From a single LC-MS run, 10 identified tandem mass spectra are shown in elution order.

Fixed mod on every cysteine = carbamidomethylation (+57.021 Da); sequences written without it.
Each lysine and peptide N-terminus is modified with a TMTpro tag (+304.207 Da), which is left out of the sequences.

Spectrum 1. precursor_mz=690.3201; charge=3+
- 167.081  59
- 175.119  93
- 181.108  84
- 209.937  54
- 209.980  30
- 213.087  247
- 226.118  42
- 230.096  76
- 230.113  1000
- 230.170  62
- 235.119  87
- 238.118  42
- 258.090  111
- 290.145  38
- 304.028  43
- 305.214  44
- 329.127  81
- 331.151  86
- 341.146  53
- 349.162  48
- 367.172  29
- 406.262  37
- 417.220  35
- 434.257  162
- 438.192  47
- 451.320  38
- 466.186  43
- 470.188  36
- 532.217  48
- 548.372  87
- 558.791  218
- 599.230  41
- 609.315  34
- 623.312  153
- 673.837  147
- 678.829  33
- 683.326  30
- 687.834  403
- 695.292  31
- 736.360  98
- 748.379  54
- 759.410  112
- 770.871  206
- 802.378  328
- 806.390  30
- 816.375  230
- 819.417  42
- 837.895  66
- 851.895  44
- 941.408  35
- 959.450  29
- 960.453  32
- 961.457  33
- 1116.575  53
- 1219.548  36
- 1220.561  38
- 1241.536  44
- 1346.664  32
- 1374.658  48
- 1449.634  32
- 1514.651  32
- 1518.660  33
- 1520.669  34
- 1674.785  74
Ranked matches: {"EWRPQDEEPCAHPN": "confident"}
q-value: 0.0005
Measured neutral mass: 2067.938 Da
Peak assignments: y2-NH3 (213.09) | internal-PQ (226.12) | internal-PC-CO (230.10) | y2 (230.11) | internal-HP (235.12) | internal-PC (258.09) | tag ion (305.21) | internal-PCA (329.13) | internal-PQD (341.15) | y3-H2O (349.16) | y3 (367.17) | a1 (406.26) | b1 (434.26) | internal-PCAH (466.19) | internal-PQDE (470.19) | b6++ (558.79) | internal-PQDEE (599.23) | b7++ (623.31) | b8-H2O++ (678.83) | b8++ (687.83) | y6 (695.29) | b9++ (736.36) | b3-NH3 (759.41) | b10++ (816.38) | b11++ (851.90) | b6 (1116.58) | a8 (1346.66) | b8 (1374.66)

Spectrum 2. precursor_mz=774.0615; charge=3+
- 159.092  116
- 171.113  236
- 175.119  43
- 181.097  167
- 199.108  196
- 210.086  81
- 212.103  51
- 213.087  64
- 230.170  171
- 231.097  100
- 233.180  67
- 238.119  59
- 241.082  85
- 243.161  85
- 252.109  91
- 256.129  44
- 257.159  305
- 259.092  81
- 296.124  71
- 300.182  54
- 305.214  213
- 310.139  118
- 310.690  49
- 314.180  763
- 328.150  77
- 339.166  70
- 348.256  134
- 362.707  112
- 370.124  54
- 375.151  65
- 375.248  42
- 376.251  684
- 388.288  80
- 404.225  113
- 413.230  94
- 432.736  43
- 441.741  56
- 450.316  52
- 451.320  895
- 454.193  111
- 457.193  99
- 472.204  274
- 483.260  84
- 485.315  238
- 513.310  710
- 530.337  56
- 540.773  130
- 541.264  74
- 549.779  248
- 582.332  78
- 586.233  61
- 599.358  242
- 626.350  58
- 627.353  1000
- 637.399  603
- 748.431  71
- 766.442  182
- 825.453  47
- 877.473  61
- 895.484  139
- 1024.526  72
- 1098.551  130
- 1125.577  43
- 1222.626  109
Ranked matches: {"AHNPTGTDPTEEEWK": "confident"}
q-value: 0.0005
Measured neutral mass: 2319.163 Da
Peak assignments: imm W (159.09) | internal-PT-CO (171.11) | internal-PT-H2O (181.10) | internal-PT (199.11) | internal-NP (212.10) | internal-DP (213.09) | internal-TE (231.10) | internal-PTG-H2O (238.12) | internal-EE-H2O (241.08) | internal-HN (252.11) | internal-PTG (256.13) | b2++ (257.16) | internal-EE (259.09) | tag ion (305.21) | internal-PTE-H2O (310.14) | y2-NH3++ (310.69) | b3++ (314.18) | internal-PTE (328.15) | a1 (348.26) | b4++ (362.71) | internal-TGTD (375.15) | b1 (376.25) | b5-H2O++ (404.23) | b5++ (413.23) | b6-H2O++ (432.74) | b6++ (441.74) | y1 (451.32) | internal-PTEE (457.19) | internal-PTGTD (472.20) | b7-H2O++ (483.26) | a2 (485.32) | b2 (513.31) | b8-H2O++ (540.77) | b8-NH3++ (541.26) | b8++ (549.78) | internal-PTEEE (586.23) | a3 (599.36) | b3 (627.35) | y2 (637.40) | y3-H2O (748.43) | y3 (766.44) | b5 (825.45) | y4-H2O (877.47) | y4 (895.48) | y5 (1024.53) | b8 (1098.55) | y6 (1125.58) | y7 (1222.63)

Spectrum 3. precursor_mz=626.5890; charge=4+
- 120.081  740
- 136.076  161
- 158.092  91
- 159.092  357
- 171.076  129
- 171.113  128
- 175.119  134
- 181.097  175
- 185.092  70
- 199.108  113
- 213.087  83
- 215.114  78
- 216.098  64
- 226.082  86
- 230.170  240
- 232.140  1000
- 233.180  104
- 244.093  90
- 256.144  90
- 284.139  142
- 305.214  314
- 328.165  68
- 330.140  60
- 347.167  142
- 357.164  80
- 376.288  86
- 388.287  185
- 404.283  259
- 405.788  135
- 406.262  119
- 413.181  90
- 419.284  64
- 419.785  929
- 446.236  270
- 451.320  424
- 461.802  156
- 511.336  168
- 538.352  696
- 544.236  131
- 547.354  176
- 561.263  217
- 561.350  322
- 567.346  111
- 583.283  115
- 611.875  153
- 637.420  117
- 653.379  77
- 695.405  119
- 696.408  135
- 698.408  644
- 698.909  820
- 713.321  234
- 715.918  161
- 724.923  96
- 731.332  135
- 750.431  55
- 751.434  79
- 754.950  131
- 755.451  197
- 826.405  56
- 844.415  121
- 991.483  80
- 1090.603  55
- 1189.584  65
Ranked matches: {"TKPWEPTFLSM(+15.99)DVDGR": "probable"}
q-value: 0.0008
Measured neutral mass: 2502.327 Da
Peak assignments: imm F (120.08) | y1-NH3 (158.09) | imm W (159.09) | y1 (175.12) | y2-NH3 (215.11) | y2 (232.14) | tag ion (305.21) | y3-NH3 (330.14) | y3 (347.17) | b1 (406.26) | internal-PWE (413.18) | b2++ (419.79) | y4 (446.24) | y5-NH3 (544.24) | y5 (561.26) | b4++ (561.35) | b7-H2O++ (715.92) | b7++ (724.92) | y7-CH4SO (731.33) | y8-CH4SO (844.42) | y9-CH4SO (991.48) | y11-CH4SO (1189.58)

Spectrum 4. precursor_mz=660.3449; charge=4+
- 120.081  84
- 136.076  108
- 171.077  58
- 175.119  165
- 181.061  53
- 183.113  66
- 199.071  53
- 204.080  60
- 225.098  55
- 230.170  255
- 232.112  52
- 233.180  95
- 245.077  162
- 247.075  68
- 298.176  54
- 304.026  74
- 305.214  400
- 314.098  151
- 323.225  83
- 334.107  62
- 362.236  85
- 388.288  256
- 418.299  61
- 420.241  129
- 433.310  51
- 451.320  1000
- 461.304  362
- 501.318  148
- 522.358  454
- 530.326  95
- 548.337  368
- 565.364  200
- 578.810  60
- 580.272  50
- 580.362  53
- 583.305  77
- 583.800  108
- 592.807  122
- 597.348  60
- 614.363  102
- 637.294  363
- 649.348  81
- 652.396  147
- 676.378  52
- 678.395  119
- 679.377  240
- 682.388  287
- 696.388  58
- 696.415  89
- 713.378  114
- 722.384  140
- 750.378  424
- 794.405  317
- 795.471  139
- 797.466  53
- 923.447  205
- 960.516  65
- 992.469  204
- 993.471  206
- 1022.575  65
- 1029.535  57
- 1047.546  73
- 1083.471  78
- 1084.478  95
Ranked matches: {"DCGIPLSHLQVDGGMTSNK picked at isotope +1": "probable"}
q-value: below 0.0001
Measured neutral mass: 2637.350 Da (M+1 peak)
Peak assignments: internal-PLS (298.18) | tag ion (305.21) | b1 (420.24) | y1-H2O (433.31) | y1 (451.32) | y2-NH3 (548.34) | y2 (565.36) | b2 (580.27) | b8-H2O++ (583.80) | b8++ (592.81) | b3 (637.29) | b9++ (649.35) | y3 (652.40) | internal-PLSHLQ (676.38) | b10++ (713.38) | a4 (722.38) | b4 (750.38) | b6 (960.52) | b7 (1047.55)

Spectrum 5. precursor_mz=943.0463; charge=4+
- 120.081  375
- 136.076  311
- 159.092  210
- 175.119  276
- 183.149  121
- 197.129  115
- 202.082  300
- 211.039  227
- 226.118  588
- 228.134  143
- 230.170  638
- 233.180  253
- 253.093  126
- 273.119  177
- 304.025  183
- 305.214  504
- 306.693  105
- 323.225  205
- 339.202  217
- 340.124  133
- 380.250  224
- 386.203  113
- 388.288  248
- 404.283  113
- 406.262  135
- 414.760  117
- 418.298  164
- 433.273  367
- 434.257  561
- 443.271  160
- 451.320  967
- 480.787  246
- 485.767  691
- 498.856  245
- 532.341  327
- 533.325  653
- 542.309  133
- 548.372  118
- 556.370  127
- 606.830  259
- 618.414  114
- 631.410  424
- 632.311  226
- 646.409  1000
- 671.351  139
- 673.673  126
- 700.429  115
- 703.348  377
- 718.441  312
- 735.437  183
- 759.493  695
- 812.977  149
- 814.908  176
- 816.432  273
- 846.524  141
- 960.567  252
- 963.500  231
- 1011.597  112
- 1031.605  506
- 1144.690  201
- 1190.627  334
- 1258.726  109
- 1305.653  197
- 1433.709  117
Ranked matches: {"EVILSGGAINSPQLLM(+15.99)LSGVGNADDLKK picked at isotope +1": "probable"}
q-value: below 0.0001
Measured neutral mass: 3768.156 Da (M+1 peak)
Peak assignments: internal-SGG (202.08) | internal-SGGA (273.12) | tag ion (305.21) | internal-PQL (339.20) | internal-AINS (386.20) | a1 (406.26) | y6+++ (433.27) | b1 (434.26) | y1 (451.32) | y3++ (498.86) | b2 (533.33) | y4++ (556.37) | a3 (618.41) | b3 (646.41) | b4 (759.49) | y10++ (812.98) | b5 (846.52) | b7 (960.57) | b8 (1031.61) | b9 (1144.69) | b10 (1258.73)

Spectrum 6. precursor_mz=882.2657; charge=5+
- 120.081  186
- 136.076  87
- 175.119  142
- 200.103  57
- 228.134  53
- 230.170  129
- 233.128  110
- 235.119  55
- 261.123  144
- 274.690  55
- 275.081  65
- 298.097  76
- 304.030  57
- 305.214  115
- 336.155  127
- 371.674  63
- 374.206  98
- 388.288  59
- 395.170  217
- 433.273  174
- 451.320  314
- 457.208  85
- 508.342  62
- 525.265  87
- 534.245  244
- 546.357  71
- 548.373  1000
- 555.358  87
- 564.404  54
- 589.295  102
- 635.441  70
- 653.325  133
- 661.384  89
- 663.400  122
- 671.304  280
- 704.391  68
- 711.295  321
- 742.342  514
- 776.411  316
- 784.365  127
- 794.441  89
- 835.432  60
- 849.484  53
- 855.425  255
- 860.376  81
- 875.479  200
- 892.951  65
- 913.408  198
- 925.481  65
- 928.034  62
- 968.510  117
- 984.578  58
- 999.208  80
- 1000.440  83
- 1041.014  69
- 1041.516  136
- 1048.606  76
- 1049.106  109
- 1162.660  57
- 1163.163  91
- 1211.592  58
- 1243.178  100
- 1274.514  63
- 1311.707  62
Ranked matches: {"QIDDVLSVASVRPAVLQVECHPYLAQNELIAHCQAR picked at isotope +3": "probable"}
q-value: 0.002
Measured neutral mass: 4406.292 Da (M+3 peak)
Peak assignments: imm Y (136.08) | y1 (175.12) | tag ion (305.21) | y5++ (336.16) | y6++ (371.67) | internal-PYL (374.21) | b1 (433.27) | y4 (534.25) | b2 (546.36) | b3 (661.38) | y5 (671.30) | y6 (742.34) | b4 (776.41) | y7 (855.43) | b5 (875.48) | b15++ (928.03) | y8 (968.51) | b16++ (984.58) | b17++ (1048.61) | b17++ isotope (1049.11) | b19++ (1162.66) | b19++ isotope (1163.16) | y10 (1211.59)

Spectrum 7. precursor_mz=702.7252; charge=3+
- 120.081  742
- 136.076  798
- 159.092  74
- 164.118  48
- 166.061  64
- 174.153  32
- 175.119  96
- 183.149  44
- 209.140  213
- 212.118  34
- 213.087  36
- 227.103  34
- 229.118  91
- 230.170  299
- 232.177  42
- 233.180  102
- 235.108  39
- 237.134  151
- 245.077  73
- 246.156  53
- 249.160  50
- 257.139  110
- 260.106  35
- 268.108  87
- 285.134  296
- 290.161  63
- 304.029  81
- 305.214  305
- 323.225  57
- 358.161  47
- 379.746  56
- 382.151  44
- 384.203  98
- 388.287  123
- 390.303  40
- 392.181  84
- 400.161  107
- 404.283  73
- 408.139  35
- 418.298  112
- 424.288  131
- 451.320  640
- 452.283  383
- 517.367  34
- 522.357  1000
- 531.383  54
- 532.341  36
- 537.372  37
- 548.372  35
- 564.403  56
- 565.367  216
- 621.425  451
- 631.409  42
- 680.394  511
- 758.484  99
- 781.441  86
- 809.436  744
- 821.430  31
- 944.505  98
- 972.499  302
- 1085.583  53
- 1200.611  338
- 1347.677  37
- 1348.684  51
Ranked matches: {"FLDEYLDFHVAK picked at isotope +1": "confident"}
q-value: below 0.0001
Measured neutral mass: 2105.154 Da (M+1 peak)
Peak assignments: imm F (120.08) | imm Y (136.08) | internal-HV-CO (209.14) | internal-LD (229.12) | internal-HV (237.13) | internal-DE (245.08) | internal-FH-CO (257.14) | internal-FH (285.13) | tag ion (305.21) | internal-LDE (358.16) | y4++ (379.75) | internal-FHV (384.20) | internal-YLD (392.18) | internal-DFH (400.16) | internal-DEY (408.14) | a1 (424.29) | y1 (451.32) | b1 (452.28) | y2 (522.36) | a2 (537.37) | b2 (565.37) | y3 (621.43) | b3 (680.39) | y4 (758.48) | a4 (781.44) | b4 (809.44) | a5 (944.51) | b5 (972.50) | b6 (1085.58) | b7 (1200.61) | b8 (1347.68) | b8 isotope (1348.68)

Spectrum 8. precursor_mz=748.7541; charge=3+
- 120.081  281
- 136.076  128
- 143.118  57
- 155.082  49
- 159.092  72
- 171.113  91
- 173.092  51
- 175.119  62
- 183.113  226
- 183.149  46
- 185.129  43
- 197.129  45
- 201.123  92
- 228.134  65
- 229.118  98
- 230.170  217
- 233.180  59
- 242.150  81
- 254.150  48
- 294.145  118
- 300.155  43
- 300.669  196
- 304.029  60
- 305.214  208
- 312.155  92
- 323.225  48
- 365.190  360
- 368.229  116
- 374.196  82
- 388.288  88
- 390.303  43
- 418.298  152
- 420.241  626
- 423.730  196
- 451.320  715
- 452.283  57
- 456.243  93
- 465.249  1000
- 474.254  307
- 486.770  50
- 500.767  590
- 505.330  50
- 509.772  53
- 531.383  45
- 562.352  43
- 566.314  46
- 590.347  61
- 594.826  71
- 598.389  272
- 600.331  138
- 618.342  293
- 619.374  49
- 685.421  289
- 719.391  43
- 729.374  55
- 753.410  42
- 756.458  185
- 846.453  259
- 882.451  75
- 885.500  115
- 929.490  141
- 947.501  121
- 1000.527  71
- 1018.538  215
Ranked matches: {"DPTEVTAIGAVEASFK picked at isotope +1": "confident"}
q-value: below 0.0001
Measured neutral mass: 2243.240 Da (M+1 peak)
Peak assignments: imm F (120.08) | internal-GAV (228.13) | internal-AIG (242.15) | internal-AVE (300.16) | tag ion (305.21) | b1 (420.24) | y1 (451.32) | a3 (590.35) | y2 (598.39) | b3-H2O (600.33) | b3 (618.34) | y3 (685.42) | b4-H2O (729.37) | y4 (756.46) | b5 (846.45) | y5 (885.50) | b6-H2O (929.49) | b6 (947.50) | b7-H2O (1000.53) | b7 (1018.54)

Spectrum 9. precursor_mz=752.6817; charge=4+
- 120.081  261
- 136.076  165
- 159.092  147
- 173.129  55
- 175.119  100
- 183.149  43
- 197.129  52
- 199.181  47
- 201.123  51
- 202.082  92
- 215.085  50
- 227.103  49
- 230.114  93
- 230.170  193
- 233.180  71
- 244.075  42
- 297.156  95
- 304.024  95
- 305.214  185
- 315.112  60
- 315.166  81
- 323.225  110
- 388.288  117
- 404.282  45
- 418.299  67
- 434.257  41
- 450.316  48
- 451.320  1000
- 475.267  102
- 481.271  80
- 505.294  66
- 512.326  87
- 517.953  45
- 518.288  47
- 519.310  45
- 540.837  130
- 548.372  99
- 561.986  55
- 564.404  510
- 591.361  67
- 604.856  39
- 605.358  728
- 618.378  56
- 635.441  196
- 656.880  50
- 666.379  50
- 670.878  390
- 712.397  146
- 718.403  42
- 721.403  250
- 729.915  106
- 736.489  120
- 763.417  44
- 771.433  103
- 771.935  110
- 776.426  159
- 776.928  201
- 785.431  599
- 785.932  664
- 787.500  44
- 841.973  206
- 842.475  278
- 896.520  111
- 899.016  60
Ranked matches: {"KAGGTGEMTQLLNSLCTAIK picked at isotope +2": "confident"}
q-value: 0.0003
Measured neutral mass: 3006.698 Da (M+2 peak)
Peak assignments: internal-SL-CO (173.13) | internal-SL (201.12) | internal-NS (202.08) | internal-TQ (230.11) | internal-LNS-H2O (297.16) | tag ion (305.21) | internal-LNS (315.17) | y1 (451.32) | b5++ (512.33) | b6++ (540.84) | y2 (564.40) | b7++ (605.36) | y3 (635.44) | b8++ (670.88) | b9-H2O++ (712.40) | b9++ (721.40) | y4 (736.49) | b10-H2O++ (776.43) | b10-H2O++ isotope (776.93) | b10++ (785.43) | b10++ isotope (785.93) | b11++ (841.97) | b11++ isotope (842.48) | y5 (896.52)

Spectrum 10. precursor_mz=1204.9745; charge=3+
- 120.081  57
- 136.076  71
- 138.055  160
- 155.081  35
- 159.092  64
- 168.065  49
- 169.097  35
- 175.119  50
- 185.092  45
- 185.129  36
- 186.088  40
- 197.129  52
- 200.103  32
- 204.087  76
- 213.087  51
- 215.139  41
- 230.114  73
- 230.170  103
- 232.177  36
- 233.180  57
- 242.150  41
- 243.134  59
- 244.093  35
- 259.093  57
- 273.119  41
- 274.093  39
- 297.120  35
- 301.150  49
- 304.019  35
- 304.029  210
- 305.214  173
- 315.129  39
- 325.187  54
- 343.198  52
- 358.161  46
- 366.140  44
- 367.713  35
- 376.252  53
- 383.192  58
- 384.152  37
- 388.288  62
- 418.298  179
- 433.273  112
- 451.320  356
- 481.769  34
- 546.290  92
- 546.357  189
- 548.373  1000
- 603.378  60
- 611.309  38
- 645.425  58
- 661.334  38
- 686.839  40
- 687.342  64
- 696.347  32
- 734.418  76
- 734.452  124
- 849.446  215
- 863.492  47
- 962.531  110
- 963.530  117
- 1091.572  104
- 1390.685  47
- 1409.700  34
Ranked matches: {"LQGMDLEETSVLTQALAESGQQLEWPK picked at isotope +3": "probable"}
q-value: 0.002
Measured neutral mass: 3611.902 Da (M+3 peak)
Peak assignments: imm W (159.09) | internal-AL (185.13) | internal-QG (186.09) | internal-LT-H2O (197.13) | internal-QA (200.10) | internal-LT (215.14) | internal-TQ (230.11) | internal-QL (242.15) | internal-LE (243.13) | internal-EE (259.09) | internal-SGQ (273.12) | internal-TQA (301.15) | tag ion (305.21) | internal-LTQ-H2O (325.19) | internal-LTQ (343.20) | internal-DLE (358.16) | b1 (418.30) | y1 (451.32) | b2 (546.36) | y2 (548.37) | b3 (603.38) | b4 (734.42) | y3 (734.45) | b5 (849.45) | y4 (863.49) | b6 (962.53) | b6 isotope (963.53) | b7 (1091.57) | b10-H2O (1390.69)

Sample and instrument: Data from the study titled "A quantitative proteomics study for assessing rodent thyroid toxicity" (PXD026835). Species of origin: Rattus norvegicus. Sample conditions: strain: Wistar (RjHan:WI), male; material: liver; fraction: 2. Protease used: trypsin. The fragmentation method was HCD, and the measurements were made on Q Exactive HF.